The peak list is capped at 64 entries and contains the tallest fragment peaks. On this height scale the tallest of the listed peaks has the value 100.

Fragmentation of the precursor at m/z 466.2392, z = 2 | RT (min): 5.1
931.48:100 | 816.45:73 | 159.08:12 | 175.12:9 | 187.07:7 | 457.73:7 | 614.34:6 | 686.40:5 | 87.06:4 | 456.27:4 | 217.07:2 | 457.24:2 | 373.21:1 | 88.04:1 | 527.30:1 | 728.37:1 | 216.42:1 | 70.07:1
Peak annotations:
m/z 87.06: imm. N
m/z 88.04: a1
m/z 159.08: a2
m/z 175.12: y1
m/z 187.07: b2
m/z 373.21: y7^2+
m/z 456.27: y4-NH3
m/z 457.24: prec-H2O^2+
m/z 457.73: prec-NH3^2+
m/z 527.30: y5-NH3
m/z 614.34: y6-NH3
m/z 728.37: y7-NH3
m/z 816.45: y8
Shortlist:
1. DANSAARAR [very likely]
PTMs: none
Intensity explained: 54%
Bond coverage: 3 of 8
Residues the ladder does not order: N3-A8

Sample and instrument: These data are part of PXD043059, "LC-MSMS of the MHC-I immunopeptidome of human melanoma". The origin of the sample is Homo sapiens. Conditions of this sample: extract: MHC class I immunoprecipitated peptides. No protease digestion was performed before the peptides were measured. Measured on orbitrap.